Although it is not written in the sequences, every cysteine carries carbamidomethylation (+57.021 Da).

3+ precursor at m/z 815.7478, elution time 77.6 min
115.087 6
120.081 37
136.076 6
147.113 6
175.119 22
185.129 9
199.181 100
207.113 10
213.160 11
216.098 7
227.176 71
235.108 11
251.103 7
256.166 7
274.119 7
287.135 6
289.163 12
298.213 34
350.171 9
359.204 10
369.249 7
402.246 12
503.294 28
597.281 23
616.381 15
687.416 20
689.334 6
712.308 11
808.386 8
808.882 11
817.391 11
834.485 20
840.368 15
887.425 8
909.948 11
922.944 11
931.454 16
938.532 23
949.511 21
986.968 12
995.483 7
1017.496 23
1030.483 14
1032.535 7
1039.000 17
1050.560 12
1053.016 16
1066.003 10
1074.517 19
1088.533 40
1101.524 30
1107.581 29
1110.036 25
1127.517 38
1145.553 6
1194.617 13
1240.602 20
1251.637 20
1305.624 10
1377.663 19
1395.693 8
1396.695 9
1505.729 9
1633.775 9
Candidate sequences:
1) LLAASQARQ[Deamidated]QHLSSLQDYMQR - 35%
2) LLAASQ[Deamidated]ARQQHLSSLQDYMQR - 25%
3) LLAASQARQQ[Deamidated]HLSSLQDYMQR - 20%
4) LLAASQAR[Deamidated]QQHLSSLQDYMQR - 15%
The site of the modification is ambiguous.
Taxon: Homo sapiens
Observed mass: 2444.222 Da
Explained peaks for the leading candidate:
136.076	immonium Y
175.119	y1
185.129	int(LA)
199.181	a2
216.098	int(SQ)
227.176	b2
256.166	int(LAA)
287.135	int(ASQ)
298.213	b3
369.249	b4
597.281	y4
689.334	y11^2
712.308	y5
808.882	y13-H2O^2
840.368	y6
887.425	y14-NH3^2
922.944	y15-NH3^2
931.454	y15^2
986.968	y16-NH3^2
995.483	y16^2
1030.483	y17-NH3^2
1039.000	y17^2
1066.003	y18-NH3^2
1074.517	y18^2
1101.524	y19-NH3^2
1110.036	y19^2
1127.517	y9
1240.602	y10
1377.663	y11
1505.729	y12

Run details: The sample is from Homo sapiens. Conditions of this sample: material: saliva; clinical group: healthy; fraction: 1. Enzyme used for proteolysis: trypsin. Fragmentation used: HCD.